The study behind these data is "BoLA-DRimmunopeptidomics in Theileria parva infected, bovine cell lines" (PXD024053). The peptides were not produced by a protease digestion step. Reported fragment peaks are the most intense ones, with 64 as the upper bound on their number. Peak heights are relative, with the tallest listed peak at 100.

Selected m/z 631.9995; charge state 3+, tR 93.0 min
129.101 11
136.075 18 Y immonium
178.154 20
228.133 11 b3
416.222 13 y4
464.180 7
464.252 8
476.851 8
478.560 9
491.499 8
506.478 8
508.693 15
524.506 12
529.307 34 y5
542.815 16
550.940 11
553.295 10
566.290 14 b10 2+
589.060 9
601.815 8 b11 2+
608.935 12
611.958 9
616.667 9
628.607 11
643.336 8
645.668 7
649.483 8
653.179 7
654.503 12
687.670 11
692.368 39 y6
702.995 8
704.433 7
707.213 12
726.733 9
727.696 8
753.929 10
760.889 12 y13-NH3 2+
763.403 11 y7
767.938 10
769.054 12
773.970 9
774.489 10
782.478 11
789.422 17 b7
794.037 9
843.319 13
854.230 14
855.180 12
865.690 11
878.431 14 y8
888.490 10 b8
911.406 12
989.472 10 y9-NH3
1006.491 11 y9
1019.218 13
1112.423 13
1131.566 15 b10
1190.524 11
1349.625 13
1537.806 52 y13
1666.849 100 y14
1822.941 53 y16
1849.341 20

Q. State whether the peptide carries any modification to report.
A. Negative.

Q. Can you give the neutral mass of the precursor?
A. 1892.977 Da, calculated as (m/z − 1.00728) × 3.

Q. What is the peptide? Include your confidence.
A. AGVEYRLVQDAYLSRPG, 0.99